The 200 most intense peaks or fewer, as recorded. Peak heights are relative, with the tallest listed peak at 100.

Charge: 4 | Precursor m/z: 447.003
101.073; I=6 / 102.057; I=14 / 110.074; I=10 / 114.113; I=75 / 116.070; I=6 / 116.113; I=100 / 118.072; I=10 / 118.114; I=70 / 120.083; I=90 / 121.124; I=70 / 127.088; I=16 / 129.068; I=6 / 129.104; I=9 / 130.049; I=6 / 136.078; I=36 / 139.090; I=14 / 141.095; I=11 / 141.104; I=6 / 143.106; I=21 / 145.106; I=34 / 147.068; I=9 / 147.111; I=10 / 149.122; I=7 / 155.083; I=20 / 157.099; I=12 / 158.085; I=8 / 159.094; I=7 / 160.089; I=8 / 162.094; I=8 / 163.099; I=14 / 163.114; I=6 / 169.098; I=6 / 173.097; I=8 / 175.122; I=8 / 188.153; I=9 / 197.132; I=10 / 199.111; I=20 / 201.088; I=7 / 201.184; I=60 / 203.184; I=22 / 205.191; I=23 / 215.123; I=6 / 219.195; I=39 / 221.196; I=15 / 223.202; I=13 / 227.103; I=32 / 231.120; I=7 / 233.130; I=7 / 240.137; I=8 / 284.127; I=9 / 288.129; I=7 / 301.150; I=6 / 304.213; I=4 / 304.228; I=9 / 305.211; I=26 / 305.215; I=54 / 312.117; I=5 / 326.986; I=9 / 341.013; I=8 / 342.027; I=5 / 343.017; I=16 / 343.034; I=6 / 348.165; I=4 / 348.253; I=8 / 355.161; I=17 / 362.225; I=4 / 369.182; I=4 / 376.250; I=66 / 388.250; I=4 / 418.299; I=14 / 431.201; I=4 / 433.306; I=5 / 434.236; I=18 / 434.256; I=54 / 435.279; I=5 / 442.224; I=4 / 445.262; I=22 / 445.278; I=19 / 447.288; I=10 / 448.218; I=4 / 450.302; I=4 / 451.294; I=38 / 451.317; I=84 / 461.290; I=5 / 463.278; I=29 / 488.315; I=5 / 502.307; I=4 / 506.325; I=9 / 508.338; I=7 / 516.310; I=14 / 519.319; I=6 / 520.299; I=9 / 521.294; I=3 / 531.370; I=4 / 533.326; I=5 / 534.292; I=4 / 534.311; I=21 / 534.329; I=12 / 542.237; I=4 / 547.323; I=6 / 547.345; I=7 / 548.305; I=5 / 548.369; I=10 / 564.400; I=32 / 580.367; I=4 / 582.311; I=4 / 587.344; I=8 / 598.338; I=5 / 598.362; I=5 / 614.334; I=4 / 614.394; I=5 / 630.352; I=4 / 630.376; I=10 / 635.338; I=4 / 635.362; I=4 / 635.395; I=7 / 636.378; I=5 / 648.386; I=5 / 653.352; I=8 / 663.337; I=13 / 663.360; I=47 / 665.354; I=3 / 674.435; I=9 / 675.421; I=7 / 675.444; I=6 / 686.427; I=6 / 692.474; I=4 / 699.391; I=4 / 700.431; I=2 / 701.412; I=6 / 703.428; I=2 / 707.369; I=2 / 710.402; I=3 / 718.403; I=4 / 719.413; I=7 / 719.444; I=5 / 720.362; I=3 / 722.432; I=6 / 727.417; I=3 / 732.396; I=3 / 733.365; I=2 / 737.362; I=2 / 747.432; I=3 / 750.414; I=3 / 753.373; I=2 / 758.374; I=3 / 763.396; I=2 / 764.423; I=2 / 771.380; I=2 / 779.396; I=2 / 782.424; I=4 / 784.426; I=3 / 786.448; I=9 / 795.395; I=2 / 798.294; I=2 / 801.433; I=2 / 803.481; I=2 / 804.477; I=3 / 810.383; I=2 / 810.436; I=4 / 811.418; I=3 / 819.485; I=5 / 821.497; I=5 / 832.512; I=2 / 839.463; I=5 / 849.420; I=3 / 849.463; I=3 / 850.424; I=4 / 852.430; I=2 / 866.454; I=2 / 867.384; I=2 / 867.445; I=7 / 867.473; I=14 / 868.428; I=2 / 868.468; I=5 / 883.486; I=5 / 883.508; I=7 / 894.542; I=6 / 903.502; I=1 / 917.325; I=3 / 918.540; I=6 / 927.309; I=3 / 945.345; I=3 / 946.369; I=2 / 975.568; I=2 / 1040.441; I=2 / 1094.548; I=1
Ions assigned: 116.113 -> reporter ion; 451.317 -> y1; 114.113 -> reporter ion; 118.114 -> reporter ion; 376.250 -> b1; 663.360 -> b4; 564.400 -> y2; 463.278 -> b2; 305.211 -> intact tag; 534.311 -> b3; 445.278 -> b2-H2O; 355.161 -> internal PEQ; 516.310 -> b3-H2O; 506.325 -> a3; 348.253 -> a1; 653.352 -> y9-NH3 2+; 675.421 -> y3-NH3; 867.445 -> b6; 918.540 -> y5; 821.497 -> y4; 435.279 -> a2; 433.306 -> y1-H2O; 635.362 -> a4; 810.436 -> b5; 782.424 -> a5; 849.420 -> b6-H2O; 804.477 -> y4-NH3; 803.481 -> y4-H2O; 975.568 -> y6
Best hit: [iTRAQ8plex]-ASAEFGPEQLK[iTRAQ8plex]
Match probability: 99%
Formula: C66[13C]14H129N19[15N]2O24 | Matched intensity: 32% | Cleavages seen: 9 of 10 | From protein: E1 ubiquitin-activating enzyme (UBA7, A0ABI7ZKF3) | Residues: 776-786 | Order not shown by the fragments: E8-Q9

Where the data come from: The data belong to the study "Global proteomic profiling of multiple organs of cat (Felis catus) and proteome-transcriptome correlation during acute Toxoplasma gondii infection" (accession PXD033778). Source organism: Felis catus. Sample conditions: time: 7 days post-infection. The peptides result from digestion with trypsin. Spectra from TripleTOF 5600.